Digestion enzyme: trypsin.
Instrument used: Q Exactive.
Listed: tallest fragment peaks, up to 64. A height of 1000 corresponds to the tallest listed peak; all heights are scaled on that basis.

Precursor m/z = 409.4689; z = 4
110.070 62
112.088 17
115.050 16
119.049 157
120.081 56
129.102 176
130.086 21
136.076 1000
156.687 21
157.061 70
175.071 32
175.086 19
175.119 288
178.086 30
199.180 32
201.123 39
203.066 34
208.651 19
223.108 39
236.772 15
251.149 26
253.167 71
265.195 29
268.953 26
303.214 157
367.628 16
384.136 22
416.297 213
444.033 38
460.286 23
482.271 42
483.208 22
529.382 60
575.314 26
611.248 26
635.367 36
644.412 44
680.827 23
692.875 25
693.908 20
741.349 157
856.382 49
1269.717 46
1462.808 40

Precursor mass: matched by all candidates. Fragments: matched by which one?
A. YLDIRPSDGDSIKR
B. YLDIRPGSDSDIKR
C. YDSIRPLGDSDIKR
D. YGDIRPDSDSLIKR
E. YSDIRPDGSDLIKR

Answer: E
Matched ions (b and y): 4 for A, 4 for B, 6 for C, 6 for D and 10 for E.

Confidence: firm
Fragment ions: imm(R-NH3) = 112.09 | imm(Y) = 136.08 | SD-CO internal = 175.07 | y1 = 175.12 | SD internal = 203.07 | y3^2 = 208.65 | a2 = 223.11 | y4^2 = 265.20 | y2 = 303.21 | y3 = 416.30 | DIRP internal = 482.27 | y4 = 529.38 | y11^2 = 635.37 | y5 = 644.41 | y12^2 = 692.88 | y11 = 1269.72